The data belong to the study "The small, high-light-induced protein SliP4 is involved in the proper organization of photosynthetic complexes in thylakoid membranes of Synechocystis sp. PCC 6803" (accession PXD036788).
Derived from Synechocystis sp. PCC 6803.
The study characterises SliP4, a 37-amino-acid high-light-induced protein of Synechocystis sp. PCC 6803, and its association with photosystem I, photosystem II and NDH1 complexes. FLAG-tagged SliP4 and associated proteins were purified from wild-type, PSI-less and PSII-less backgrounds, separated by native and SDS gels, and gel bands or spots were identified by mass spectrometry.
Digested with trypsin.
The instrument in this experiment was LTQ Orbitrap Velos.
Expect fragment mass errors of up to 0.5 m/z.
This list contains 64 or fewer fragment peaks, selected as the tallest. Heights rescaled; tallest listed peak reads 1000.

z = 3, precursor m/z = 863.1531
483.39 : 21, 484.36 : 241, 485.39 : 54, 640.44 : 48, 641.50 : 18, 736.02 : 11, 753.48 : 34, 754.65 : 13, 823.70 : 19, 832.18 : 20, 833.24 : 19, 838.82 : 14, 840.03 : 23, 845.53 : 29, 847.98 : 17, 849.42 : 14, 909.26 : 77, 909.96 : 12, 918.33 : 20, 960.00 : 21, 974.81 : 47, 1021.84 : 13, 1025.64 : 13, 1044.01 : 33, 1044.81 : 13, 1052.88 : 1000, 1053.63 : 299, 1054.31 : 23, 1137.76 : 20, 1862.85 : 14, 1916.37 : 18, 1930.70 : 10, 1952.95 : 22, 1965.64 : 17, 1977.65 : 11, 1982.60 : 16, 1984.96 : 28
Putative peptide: SVPSLVQQANLSPLEVTALRPPTIG 0.60; or something unlisted 0.40
Precursor neutral mass: 2586.437 Da
Fragment matches: 484.36 y5 or b5 | 640.44 y6 | 641.50 y6 isotope | 753.48 y7 | 754.65 y7 isotope | 832.18 b16^2 | 909.26 b18-H2O^2 | 918.33 b18^2 | 974.81 b19^2 | 1052.88 y20^2 or b20^2 | 1137.76 b11